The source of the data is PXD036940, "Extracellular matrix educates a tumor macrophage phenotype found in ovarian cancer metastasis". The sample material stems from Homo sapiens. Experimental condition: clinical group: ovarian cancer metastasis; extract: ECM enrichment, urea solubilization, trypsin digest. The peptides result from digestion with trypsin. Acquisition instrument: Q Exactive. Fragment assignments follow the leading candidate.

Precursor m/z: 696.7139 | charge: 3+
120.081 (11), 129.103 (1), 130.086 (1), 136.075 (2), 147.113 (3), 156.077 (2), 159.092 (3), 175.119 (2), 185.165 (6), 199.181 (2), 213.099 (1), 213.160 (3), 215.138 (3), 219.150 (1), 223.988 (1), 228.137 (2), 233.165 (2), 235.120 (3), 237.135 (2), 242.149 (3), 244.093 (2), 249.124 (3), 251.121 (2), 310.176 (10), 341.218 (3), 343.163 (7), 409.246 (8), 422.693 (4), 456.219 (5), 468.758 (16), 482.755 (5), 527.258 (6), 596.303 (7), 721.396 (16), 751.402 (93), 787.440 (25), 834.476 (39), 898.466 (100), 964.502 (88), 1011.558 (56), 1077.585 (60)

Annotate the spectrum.
147.11 → y1 +K
310.18 → y2 +Y
409.25 → y3 +V
751.40 → y7
898.47 → y8 +F
1011.56 → y9 +L
213.16 → b2 +VL
341.22 → b3 +Q
964.50 → b8
482.76 → b8 2+
1077.59 → b9 +L
129.10 → y1-H2O
130.09 → y1-NH3
185.17 → a2
235.12 → internal PH
242.15 → internal LQ
244.09 → internal GAD
343.16 → internal GADV
120.08 → Imm-F
136.08 → Imm-Y

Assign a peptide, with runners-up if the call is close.
VLQPHQNFLLFGADVVYK
Estimated confidence: confident
Alternative assignments: n/a

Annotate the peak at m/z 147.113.
m/z 147.113 is identified as y1, representing the last residue (K), charge 1+.

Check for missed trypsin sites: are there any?
None.

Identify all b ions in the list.
b2, b3, b8 and b9.